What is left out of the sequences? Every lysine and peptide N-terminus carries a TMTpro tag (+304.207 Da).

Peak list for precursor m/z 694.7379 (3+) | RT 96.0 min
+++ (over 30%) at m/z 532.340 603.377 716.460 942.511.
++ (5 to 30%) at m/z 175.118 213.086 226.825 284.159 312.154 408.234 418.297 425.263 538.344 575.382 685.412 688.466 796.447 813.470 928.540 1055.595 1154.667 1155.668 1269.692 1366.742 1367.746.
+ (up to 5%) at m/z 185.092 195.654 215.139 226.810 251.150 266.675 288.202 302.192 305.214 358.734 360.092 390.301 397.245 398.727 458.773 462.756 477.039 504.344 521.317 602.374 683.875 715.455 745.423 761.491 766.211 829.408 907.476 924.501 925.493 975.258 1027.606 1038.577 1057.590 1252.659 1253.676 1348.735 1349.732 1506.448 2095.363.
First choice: LNALPDVLEQFIHLR (very strong)
Molecular formula: C90[13C]7H157N23[15N]2O25
Explained intensity: 88%
Bonds covered: 14 of 14
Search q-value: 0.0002
Observed mass: 2081.192 Da
Order not shown by the fragments: none
Marked peaks:
ion	m/z
b3	603.377
b4	716.460
b2	532.340
y7	942.511
y11 isotope	1367.746
internal PD	213.086
y11	1366.742
y8	1055.595
y6	813.470
internal PDV	312.154
a3	575.382
b6	928.540
y5	685.412
b1	418.297
y3	425.263
y4	538.344
a4	688.466
y9 isotope	1155.668
y9	1154.667
y6-NH3	796.447
y10	1269.692
y1	175.118
y3-NH3	408.234
b7	1027.606
y2	288.202
y7-H2O	924.501
y7-NH3	925.493
internal PD-CO	185.092
y11++	683.875
a1	390.301
y8-NH3	1038.577
a2	504.344
internal IH	251.150
y11-H2O isotope	1349.732
y6-NH3++	398.727
y11-H2O	1348.735
tag ion	305.214
y10-NH3	1252.659
y7-H2O++	462.756
y4-NH3	521.317

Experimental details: The peptides result from digestion with trypsin. Acquired on Orbitrap Fusion Lumos.